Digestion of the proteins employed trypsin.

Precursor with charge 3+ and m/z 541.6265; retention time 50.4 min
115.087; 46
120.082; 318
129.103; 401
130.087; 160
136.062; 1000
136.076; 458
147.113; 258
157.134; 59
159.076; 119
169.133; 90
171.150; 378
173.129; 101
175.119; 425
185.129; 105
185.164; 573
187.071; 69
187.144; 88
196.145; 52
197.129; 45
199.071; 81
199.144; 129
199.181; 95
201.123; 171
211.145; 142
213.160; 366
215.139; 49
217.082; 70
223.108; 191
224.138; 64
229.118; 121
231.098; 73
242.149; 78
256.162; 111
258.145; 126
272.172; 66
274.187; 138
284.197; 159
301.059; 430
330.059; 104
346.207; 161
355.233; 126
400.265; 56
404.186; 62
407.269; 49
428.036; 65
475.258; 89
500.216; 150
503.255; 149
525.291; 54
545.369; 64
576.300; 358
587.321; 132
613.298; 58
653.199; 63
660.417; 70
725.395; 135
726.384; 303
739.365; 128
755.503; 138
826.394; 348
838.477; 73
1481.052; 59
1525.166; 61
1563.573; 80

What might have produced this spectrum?
VLAAIDTLSYTEAQK
Confidence in the match: 0.99
Other possibilities: none close

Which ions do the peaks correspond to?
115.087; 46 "?"
120.082; 318 "?"
129.103; 401 "y1-H2O+"
130.087; 160 "y1-NH3+"
136.062; 1000 "?"
136.076; 458 "immonium Y"
147.113; 258 "y1+"
157.134; 59 "?"
159.076; 119 "?"
169.133; 90 "?"
171.150; 378 "?"
173.129; 101 "?"
175.119; 425 "?"
185.129; 105 "?"
185.164; 573 "a2+"
187.071; 69 "?"
187.144; 88 "?"
196.145; 52 "?"
197.129; 45 "?"
199.071; 81 "?"
199.144; 129 "?"
199.181; 95 "?"
201.123; 171 "?"
211.145; 142 "?"
213.160; 366 "b2+"
215.139; 49 "?"
217.082; 70 "?"
223.108; 191 "?"
224.138; 64 "?"
229.118; 121 "?"
231.098; 73 "?"
242.149; 78 "?"
256.162; 111 "?"
258.145; 126 "y2-NH3+"
272.172; 66 "?"
274.187; 138 "?"
284.197; 159 "b3+"
301.059; 430 "?"
330.059; 104 "?"
346.207; 161 "y3+"
355.233; 126 "b4+"
400.265; 56 "?"
404.186; 62 "?"
407.269; 49 "?"
428.036; 65 "?"
475.258; 89 "?"
500.216; 150 "?"
503.255; 149 "?"
525.291; 54 "?"
545.369; 64 "?"
576.300; 358 "y5+"
587.321; 132 "?"
613.298; 58 "?"
653.199; 63 "?"
660.417; 70 "?"
725.395; 135 "?"
726.384; 303 "?"
739.365; 128 "y6+"
755.503; 138 "?"
826.394; 348 "y7+"
838.477; 73 "?"
1481.052; 59 "?"
1525.166; 61 "?"
1563.573; 80 "?"

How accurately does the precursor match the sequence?
Calc. m/z 541.6260, error +0.8 ppm.